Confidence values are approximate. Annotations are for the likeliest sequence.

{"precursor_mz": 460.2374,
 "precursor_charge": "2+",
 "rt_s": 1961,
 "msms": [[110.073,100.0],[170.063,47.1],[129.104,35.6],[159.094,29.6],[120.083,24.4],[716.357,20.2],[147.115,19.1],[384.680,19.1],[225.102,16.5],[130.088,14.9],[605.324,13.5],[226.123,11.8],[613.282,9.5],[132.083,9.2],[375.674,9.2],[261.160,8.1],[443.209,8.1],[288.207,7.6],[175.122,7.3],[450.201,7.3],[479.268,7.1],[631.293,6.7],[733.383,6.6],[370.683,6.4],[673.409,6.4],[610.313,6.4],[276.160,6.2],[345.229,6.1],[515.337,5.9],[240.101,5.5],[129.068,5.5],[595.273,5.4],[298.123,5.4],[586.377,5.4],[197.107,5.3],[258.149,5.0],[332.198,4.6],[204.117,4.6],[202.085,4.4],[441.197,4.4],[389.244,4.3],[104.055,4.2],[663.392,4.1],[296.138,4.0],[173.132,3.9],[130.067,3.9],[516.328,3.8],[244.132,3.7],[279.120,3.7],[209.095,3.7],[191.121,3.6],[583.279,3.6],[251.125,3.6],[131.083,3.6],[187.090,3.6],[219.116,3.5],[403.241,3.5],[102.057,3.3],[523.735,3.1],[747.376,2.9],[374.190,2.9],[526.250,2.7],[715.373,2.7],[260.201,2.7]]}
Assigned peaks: E immonium 102.057, y1-H2O 129.104, y1-NH3 130.088, y1 147.115, W immonium 159.094, y2-H2O 258.149, y2 276.160, b2-NH3 298.123, a3 374.190, y3 389.244, y5 605.324, y6-H2O 715.373, y6-NH3 716.357, y6 733.383
Peptide matches:
- WQSELEK (99%)
Theoretical neutral mass: 918.4447 Da | Precursor mass error: +16.9 ppm | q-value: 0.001 | Source protein: tRNA (Adenine(22)-N(1))-methyltransferase TrmK (CKN69_09835, A0A7Z8CZ01) | Order not shown by the fragments: S3-E4
Further peaks fit a co-eluting peptide: HSAFTSHMFANK, charge 3, m/z 459.89; its peaks: b2 225.102, y2 261.160, b3 296.138, y3 332.198, b4 443.209, y4 479.268, y5 610.313, b6 631.293, y6 747.376

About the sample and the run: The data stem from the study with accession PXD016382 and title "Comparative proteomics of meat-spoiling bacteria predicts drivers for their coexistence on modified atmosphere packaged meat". Sample details: material: bacterial cells; medium: meat simulation medium; time: exponential growth phase. Peptides were produced with trypsin as the protease. Acquisition details: instrument Q Exactive HF-X, fragmentation HCD.